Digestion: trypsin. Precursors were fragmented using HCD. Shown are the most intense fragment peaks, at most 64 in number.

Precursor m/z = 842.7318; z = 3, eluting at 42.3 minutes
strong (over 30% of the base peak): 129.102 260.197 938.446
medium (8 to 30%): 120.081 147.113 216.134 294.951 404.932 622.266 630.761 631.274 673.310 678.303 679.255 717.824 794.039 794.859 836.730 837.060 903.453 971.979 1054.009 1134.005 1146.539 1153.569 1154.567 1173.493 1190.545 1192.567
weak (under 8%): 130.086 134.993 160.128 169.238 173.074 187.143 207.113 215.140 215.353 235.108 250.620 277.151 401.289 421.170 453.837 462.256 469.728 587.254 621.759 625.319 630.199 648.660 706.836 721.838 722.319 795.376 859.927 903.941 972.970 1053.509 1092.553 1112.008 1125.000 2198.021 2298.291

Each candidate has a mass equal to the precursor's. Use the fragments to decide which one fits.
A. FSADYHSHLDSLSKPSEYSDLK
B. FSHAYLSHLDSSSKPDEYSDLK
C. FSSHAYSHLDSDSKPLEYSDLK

Answer: A, FSADYHSHLDSLSKPSEYSDLK. Tally of matched b and y ions: 20 for A, 9 for B and 8 for C.

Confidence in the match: 0.99
Fragment matches:
| m/z | ion |
|---|---|
| 147.113 | y1 |
| 260.197 | y2 |
| 462.256 | y4 |
| 625.319 | y5 |
| 938.446 | y8 |
| 469.728 | y8(2+) |
| 1153.569 | y10 |
| 859.927 | y15(2+) |
| 903.453 | y16(2+) |
| 971.979 | y17(2+) |
| 1053.509 | y18(2+) |
| 1146.539 | y20(2+) |
| 235.108 | b2 |
| 421.170 | b4 |
| 1173.493 | b10 |
| 587.254 | b10(2+) |
| 630.761 | b11(2+) |
| 794.859 | b14(2+) |
| 1134.005 | b20(2+) |
| 1190.545 | b21(2+) |
| 129.102 | y1-18 |
| 130.086 | y1-17 |
| 621.759 | b11-18(2+) |
| 678.303 | b12-18(2+) |
| 1125.000 | b20-18(2+) |
| 207.113 | a2 |
| 836.730 | precursor-18(3+) |
| 837.060 | precursor-17(3+) |
| 216.134 | internal-SK |
| 679.255 | internal-PSEYSD |
| 120.081 | immonium F |
| 1154.567 | y10 M+1 |